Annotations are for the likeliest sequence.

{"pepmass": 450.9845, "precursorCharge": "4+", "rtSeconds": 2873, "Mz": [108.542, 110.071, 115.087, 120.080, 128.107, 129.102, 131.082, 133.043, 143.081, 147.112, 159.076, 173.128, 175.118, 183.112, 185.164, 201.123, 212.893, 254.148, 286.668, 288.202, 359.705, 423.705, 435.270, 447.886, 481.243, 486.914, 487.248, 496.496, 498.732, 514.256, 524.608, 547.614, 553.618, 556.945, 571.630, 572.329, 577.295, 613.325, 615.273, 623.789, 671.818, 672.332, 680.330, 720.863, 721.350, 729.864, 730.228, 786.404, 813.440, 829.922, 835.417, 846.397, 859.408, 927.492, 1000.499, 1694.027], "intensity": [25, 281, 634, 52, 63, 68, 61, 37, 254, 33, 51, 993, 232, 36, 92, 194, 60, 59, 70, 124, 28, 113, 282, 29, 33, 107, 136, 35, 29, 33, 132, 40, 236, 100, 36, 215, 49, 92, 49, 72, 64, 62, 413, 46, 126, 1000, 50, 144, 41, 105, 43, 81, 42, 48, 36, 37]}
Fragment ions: imm(H) = 110.071; a2 = 115.087; imm(F) = 120.080; internal AS-CO = 131.082; imm(C(cam)) = 133.043; b2 = 143.081; internal AS = 159.076; internal SI-CO = 173.128; y1 = 175.118; internal SI-H2O = 183.112; internal SI = 201.123; y4²⁺ = 286.668; y2 = 288.202; y6²⁺ = 423.705; y3 = 435.270; y11³⁺ = 486.914; y11³⁺+i = 487.248; internal LRED = 514.256; y12³⁺ = 524.608; y13³⁺ = 553.618; y4 = 572.329; y14³⁺ = 577.295; y9-NH3²⁺ = 615.273; y9²⁺ = 623.789; y10-NH3²⁺ = 671.818; y10²⁺ = 680.330; y11-H2O²⁺ = 720.863; y11-NH3²⁺ = 721.350; y11²⁺ = 729.864; y12²⁺ = 786.404; y13²⁺ = 829.922; y6 = 846.397
Assignment: AASIVLREDNC[+57.0215]HFLR (confidence 0.99)
Modified residues: carbamidomethylation on C11
Calculated monoisotopic mass: 1799.9101 Da
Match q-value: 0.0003

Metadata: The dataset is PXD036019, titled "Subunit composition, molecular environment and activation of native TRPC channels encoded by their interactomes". The study's record names Mus musculus and Rattus norvegicus. Recorded for this sample: material: brain plasma membrane-enriched fraction; genotype: TRPC1 knockout; treatment: affinity purification with anti-TRPC1 antibodies (1A+1B); extract: solubilised in ComplexioLyte CL-91. Digestion protease: trypsin.